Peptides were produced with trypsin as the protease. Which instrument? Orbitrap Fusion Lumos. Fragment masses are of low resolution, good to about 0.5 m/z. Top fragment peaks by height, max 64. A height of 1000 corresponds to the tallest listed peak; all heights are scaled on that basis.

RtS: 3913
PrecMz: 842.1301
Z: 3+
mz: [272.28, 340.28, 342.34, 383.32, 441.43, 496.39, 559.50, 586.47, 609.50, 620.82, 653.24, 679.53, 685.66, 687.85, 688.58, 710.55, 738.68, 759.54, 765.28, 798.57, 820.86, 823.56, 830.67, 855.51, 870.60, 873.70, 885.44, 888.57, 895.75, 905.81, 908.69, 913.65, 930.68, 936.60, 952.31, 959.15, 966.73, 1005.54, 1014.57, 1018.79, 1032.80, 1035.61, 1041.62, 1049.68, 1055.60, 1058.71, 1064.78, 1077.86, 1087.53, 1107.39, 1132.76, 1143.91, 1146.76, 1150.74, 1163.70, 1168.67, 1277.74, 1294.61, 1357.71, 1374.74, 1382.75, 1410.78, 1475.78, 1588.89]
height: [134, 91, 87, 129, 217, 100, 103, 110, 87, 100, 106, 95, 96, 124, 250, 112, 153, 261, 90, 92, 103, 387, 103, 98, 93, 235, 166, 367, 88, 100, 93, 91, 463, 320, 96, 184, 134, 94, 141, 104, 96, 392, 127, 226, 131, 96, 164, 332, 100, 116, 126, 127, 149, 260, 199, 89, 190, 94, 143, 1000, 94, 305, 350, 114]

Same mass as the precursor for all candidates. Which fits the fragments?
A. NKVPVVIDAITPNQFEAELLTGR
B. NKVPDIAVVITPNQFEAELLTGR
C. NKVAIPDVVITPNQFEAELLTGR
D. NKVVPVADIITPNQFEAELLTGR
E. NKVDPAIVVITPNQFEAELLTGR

The answer is D.

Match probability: 99%
Fragment ions:
* 559.50 = y5
* 759.54 = y7
* 888.57 = y8
* 1035.61 = y9
* 1163.70 = y10
* 1277.74 = y11
* 1374.74 = y12
* 687.85 = y12^2
* 1475.78 = y13
* 738.68 = y13^2
* 1588.89 = y14
* 342.34 = b3
* 441.43 = b4
* 823.56 = b8
* 936.60 = b9
* 1049.68 = b10
* 1150.74 = b11
* 870.60 = y8-H2O
* 1357.71 = y12-NH3
* 609.50 = a6
* 1132.76 = b11-H2O or y21-H2O^2